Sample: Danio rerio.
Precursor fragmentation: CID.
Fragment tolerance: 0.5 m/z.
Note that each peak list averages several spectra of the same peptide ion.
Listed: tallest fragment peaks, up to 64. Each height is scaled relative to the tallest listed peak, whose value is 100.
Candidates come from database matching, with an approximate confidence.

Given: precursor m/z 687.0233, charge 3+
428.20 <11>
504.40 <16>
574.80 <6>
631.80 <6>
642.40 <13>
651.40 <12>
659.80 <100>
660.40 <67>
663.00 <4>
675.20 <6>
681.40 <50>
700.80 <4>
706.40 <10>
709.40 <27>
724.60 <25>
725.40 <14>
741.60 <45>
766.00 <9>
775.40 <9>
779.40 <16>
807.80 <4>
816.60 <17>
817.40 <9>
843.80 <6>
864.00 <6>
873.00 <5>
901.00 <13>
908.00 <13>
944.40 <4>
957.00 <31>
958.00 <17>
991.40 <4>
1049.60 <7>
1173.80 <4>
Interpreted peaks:
m/z 504.40: y4
m/z 660.40: y6 +GV
m/z 775.40: y7 +D
m/z 991.40: y9 +SE
m/z 659.80: y13 2+
m/z 709.40: y14 2+ +V
m/z 766.00: y15 2+ +L
m/z 816.60: y16 2+ +T
m/z 873.00: y17 2+ +I
m/z 428.20: b4
m/z 642.40: b6 +TL
m/z 741.60: b7 +V
m/z 957.00: b19 2+
m/z 864.00: y17-H2O 2+
m/z 681.40: precursor-H2O 3+
Rank 1: SNLITLVGNVGSEDGVEEVK
Confidence: 90%
Close rivals: none in contention
Calculated mass: 2058.0481 Da; Explained intensity: 70%; Order not fixed by the main ion series: S1-L3, G8-G11, S12-E13, G15-V16, E17-V19